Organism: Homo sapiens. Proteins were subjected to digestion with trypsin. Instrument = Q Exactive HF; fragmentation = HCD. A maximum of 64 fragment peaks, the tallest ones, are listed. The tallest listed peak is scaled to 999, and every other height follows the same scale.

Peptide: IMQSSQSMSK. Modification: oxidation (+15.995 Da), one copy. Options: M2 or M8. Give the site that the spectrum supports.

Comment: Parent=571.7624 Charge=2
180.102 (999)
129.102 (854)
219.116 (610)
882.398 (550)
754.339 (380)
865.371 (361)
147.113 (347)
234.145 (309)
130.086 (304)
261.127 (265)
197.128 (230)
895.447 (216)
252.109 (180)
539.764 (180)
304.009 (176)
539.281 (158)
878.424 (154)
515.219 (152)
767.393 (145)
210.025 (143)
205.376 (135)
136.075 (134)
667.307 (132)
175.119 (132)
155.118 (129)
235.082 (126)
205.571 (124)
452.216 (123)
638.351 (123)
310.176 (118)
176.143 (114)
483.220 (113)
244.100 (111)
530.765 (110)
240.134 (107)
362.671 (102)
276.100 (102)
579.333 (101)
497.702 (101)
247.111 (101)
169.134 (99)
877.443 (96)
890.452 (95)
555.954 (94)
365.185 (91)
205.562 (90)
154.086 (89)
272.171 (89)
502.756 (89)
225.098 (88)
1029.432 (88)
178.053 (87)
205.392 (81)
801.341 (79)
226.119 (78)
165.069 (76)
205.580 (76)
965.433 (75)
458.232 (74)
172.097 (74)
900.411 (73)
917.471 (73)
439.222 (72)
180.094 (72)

Localized to M2: IM[Oxidation]QSSQSMSK. The evidence from b2 at 261.127, y7 at 754.339 and y8 at 882.398 fits M2 and not M8.

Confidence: firm, 99%
Ion assignments: 129.102 = y1-H2O, 882.398 = y8, 754.339 = y7, 865.371 = y8-NH3, 147.113 = y1, 234.145 = y2, 130.086 = y1-NH3, 261.127 = b2, 197.128 = b2-CH4SO, 539.764 = parent-CH4SO 2+, 515.219 = y9 2+, 667.307 = y6, 452.216 = y4, 483.220 = y9-CH4SO 2+, 365.185 = y3, 1029.432 = y9, 965.433 = y9-CH4SO